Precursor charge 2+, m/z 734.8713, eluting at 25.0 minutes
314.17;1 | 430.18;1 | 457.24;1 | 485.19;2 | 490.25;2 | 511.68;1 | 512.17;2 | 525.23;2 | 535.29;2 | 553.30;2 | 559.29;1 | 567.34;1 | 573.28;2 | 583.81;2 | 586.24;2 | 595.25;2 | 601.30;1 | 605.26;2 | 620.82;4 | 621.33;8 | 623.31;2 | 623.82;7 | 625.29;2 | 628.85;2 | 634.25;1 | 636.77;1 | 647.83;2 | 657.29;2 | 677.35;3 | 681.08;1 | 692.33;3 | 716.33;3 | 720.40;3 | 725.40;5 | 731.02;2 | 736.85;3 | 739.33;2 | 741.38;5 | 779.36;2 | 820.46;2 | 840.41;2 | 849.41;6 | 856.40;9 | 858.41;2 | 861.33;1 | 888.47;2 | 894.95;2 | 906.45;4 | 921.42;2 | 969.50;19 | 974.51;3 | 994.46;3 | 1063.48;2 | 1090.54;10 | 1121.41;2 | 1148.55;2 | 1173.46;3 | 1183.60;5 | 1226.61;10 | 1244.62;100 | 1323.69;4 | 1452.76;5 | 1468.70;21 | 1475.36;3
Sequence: (-17.03)-QLPGPSGEVSQATSK
How sure: 90%
Modifications: cyclisation to pyroglutamate on the N-terminus
Monoisotopic mass: 1467.7205 Da
Share of listed intensity explained: 45%
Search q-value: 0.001
Peak assignments:
621.33 y6
720.40 y7
849.41 y8
906.45 y9
1090.54 y11
1244.62 y13
1226.61 y13-H2O
525.23 int(PGPSGE)

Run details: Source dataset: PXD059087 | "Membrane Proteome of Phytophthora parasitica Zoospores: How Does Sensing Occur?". Species of origin: Phytophthora nicotianae. Sample conditions: material: zoospore flagella membrane fraction; time: zoospore stage; medium: V8 liquid medium, then 2% water agar for 7 days, zoospores released in water; extract: membrane-enriched (Mem-PER), SDS-PAGE gel band in-gel tryptic digest. The digestion used trypsin. Acquisition instrument: timsTOF Pro.